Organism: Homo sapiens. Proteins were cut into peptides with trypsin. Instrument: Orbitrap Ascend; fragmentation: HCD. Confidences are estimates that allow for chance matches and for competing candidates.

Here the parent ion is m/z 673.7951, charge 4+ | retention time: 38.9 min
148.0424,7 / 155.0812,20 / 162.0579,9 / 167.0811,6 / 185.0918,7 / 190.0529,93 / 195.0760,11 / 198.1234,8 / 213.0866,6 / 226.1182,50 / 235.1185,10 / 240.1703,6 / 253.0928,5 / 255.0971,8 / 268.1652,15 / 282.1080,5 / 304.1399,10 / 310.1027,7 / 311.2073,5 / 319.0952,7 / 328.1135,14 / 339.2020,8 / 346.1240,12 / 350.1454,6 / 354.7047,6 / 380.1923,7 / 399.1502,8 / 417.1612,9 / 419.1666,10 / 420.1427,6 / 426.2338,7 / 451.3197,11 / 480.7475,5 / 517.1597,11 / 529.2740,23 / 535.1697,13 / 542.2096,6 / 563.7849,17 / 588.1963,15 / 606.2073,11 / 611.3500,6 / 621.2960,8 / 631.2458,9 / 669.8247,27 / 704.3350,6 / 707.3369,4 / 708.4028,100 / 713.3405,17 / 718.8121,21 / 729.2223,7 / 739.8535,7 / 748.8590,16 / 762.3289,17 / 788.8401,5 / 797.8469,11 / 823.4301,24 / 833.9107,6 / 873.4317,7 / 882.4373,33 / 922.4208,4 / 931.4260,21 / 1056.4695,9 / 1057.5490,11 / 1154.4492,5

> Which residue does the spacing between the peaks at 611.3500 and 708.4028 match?
The residue matching the gap of 97.0528 is proline (P), residue mass 97.0528.

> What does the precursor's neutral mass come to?
The value is 2691.151 Da, the product of (m/z − 1.00728) and 4.

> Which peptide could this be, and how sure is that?
[+42.0106]-M[+15.9949]ETDAPQPGLASPDS[+79.9663]PHDPC[+57.0215]K[+304.2071] - 99%

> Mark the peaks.
y(3)	708.40
b(1)	190.05
PQ internal	226.12
y(14)-98^2+	882.44
y(9)-98^2+	669.82
y(4)	823.43
y(6)^2+	529.27
y(14)^2+	931.43
y(9)^2+	718.81
PG internal	155.08
y(10)-98^2+	713.34
y(7)-98^2+	563.78
y(10)^2+	762.33
y(11)-98^2+	748.86
PGL internal	268.17
b(5)-18	588.20
ETD-18 internal	328.11
b(4)	535.17
ETD internal	346.12
y(6)	1057.55
b(4)-18	517.16
y(1)	451.32
y(11)^2+	797.85
b(5)	606.21
PH internal	235.12
a(1)	162.06
ETDA internal	417.16
PGLA internal	339.20
b(2)-64	255.10
PQ-28 internal	198.12
SP internal	185.09
b(2)	319.10
PDS[+79.9663]PHD internal	729.22
PGLAS internal	426.23
PQPG internal	380.19
PD internal	213.09
b(5)-64	542.21
y(13)-98^2+	833.91
y(3)^2+	354.70
PHD internal	350.15
b(3)	420.14
SP-18 internal	167.08
y(2)	611.35
HD internal	253.09
y(11)-18^2+	788.84
y(5)^2+	480.75
y(14)-18^2+	922.42

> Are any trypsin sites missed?
None present.

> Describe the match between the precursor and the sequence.
Error in ppm: -0.2 (calculated m/z 673.7952).

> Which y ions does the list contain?
y1, y2, y3, y4, y5, y6, y9, y10, y11 and y14.

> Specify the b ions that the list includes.
b1, b2, b3, b4 and b5.